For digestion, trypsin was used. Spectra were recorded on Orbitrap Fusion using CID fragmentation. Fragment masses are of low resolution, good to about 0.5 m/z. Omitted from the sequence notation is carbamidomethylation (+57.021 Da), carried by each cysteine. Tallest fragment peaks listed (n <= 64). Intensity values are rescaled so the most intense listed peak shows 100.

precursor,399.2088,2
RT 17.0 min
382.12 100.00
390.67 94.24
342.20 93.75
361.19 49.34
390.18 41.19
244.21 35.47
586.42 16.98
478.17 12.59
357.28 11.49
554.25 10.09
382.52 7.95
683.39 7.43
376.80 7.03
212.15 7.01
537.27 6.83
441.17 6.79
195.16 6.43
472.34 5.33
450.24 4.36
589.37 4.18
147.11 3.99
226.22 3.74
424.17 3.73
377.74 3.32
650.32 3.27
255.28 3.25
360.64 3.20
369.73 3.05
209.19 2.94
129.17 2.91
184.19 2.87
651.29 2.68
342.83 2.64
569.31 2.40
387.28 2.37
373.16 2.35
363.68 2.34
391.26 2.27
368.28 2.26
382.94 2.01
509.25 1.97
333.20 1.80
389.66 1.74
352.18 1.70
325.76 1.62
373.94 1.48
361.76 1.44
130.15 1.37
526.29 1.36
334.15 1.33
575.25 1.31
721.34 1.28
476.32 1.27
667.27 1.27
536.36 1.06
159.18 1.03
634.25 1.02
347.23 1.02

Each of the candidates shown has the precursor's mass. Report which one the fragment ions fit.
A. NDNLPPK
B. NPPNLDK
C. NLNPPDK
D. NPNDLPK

Answer: D

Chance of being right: 0.99
Fragment assignments: 129.17 [y1-18], 147.11 [y1], 184.19 [a2], 195.16 [b2-17], 212.15 [b2], 226.22 [y2-18], 244.21 [y2], 342.20 [y6^2+], 357.28 [y3], 390.67 [p-18^2+], 424.17 [b4-17], 441.17 [b4], 472.34 [y4], 537.27 [b5-17], 554.25 [b5], 569.31 [y5-17], 586.42 [y5], 651.29 [b6], 683.39 [y6]